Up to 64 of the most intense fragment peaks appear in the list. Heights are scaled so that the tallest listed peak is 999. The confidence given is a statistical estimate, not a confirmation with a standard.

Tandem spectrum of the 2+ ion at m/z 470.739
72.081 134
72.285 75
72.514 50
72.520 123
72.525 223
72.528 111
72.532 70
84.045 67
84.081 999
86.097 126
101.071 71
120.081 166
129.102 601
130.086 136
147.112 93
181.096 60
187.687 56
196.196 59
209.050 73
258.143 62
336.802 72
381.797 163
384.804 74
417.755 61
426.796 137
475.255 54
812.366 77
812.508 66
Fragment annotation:
y1 +K: 147.112
y7: 812.366
y1-18: 129.102
y1-17: 130.086
y2-17: 258.143
immonium Q-17: 84.045
immonium K-17: 84.081
immonium Q: 101.071
immonium F: 120.081
Shortlist: {"KGMAMFQK": "90%"}
PTMs: none; Formula: C41H69N11O10S2; Monoisotopic mass: 939.4670 Da; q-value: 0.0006; Protein's organism: Nitrospira moscoviensis; Order not shown by the fragments: G2-Q7

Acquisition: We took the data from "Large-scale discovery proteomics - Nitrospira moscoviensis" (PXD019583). The sample was obtained from Nitrospira moscoviensis. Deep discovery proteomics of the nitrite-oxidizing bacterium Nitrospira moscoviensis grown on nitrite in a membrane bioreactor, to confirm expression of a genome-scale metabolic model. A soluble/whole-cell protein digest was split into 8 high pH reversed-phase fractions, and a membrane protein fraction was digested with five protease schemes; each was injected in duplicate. Experimental condition: run type: fraction series; strain: M-1; genome: NZ_CP011801.1; material: cells; medium: NOB mineral salts medium with nitrite; setting: membrane bioreactor, steady state; extract: soluble protein fraction, high pH reversed-phase fractionated; fraction: high pH fraction 5. The digesting enzyme was trypsin. Analysis was carried out on Q Exactive.